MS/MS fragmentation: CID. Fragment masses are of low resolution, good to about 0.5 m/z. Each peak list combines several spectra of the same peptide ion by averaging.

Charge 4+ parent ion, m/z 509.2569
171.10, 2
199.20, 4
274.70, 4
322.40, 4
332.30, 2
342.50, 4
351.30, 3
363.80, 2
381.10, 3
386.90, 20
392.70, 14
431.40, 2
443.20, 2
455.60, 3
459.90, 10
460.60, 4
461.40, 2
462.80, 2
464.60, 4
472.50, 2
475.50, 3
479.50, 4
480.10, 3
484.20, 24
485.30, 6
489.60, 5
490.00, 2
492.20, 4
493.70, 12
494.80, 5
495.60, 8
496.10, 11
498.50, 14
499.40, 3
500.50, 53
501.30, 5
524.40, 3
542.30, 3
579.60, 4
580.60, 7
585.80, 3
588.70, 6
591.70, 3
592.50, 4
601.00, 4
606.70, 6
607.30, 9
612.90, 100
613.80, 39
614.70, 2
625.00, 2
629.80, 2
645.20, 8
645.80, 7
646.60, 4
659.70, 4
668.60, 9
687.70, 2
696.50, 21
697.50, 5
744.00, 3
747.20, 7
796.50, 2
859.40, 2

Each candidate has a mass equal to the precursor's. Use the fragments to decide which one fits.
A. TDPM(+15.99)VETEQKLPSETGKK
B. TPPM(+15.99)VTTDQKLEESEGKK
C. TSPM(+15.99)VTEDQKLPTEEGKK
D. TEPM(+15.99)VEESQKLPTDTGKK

Option B. b and y ions matched to peaks: 8 for A, 23 for B, 7 for C and 8 for D.

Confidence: near certain, 99%
Annotated peaks:
* 171.10 = a2+
* 199.20 = b2+
* 332.30 = y3+
* 386.90 = y10-H2O+++ or y10-NH3+++
* 392.70 = y10+++
* 498.50 = y13+++
* 542.30 = b5+
* 612.90 = y16+++
* 645.20 = y17+++
* 696.50 = y12++
* 859.40 = b8+